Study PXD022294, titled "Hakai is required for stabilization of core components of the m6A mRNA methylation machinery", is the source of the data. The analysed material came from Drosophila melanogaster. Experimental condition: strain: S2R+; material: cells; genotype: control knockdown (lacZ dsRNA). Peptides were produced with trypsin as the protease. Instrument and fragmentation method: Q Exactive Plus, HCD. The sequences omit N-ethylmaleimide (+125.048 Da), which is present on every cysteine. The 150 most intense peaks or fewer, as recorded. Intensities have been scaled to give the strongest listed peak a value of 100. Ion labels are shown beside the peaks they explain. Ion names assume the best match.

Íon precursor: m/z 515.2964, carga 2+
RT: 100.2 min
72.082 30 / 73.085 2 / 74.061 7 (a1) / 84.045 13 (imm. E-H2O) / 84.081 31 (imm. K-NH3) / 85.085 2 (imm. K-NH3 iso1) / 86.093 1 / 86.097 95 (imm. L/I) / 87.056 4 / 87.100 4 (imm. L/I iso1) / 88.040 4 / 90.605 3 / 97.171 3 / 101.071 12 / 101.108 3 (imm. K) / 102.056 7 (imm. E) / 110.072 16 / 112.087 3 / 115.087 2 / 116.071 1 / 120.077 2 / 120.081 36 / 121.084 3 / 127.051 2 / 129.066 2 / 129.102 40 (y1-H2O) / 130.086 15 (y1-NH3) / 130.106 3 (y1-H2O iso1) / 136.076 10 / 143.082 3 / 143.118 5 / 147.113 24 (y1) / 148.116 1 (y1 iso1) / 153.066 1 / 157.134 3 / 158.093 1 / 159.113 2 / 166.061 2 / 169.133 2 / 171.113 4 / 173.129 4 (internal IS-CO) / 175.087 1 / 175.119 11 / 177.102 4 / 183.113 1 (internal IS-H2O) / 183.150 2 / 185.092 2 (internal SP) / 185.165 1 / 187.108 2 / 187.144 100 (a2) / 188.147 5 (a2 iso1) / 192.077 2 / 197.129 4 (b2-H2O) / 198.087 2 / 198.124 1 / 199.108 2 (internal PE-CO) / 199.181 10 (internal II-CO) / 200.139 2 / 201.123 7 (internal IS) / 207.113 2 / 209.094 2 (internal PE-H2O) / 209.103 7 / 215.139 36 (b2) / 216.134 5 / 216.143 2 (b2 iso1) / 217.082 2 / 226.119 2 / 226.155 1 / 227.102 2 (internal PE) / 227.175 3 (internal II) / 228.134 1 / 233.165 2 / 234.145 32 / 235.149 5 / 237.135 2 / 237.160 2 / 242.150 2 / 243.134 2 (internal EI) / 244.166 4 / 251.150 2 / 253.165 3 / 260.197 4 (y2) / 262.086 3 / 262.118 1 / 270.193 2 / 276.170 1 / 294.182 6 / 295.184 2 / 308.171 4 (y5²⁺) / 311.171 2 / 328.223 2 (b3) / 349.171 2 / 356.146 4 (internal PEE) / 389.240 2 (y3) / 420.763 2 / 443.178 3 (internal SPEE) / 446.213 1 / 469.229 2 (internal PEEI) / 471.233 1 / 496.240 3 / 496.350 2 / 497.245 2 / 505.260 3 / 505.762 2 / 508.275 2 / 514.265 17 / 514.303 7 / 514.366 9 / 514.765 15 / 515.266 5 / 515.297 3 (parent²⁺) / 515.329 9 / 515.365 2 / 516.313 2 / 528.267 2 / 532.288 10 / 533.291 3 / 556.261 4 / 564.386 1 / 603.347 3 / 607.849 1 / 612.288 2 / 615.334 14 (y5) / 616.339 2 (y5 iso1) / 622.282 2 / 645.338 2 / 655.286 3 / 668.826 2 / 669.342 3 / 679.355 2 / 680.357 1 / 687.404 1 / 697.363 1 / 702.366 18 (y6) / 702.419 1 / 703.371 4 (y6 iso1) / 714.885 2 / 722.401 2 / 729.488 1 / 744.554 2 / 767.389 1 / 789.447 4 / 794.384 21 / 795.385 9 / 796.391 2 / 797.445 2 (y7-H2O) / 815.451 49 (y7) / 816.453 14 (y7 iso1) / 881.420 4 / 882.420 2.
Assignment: TIISPEEIK
Est. probability: 0.99
PTMs: none
Precursor error: +2.8 ppm
Backbone bonds with an ion: 6 of 8
Taxon: Drosophila melanogaster
Precursor neutral mass: 1028.578 Da
Order not fixed by the main ion series: T1-I2, P5-E6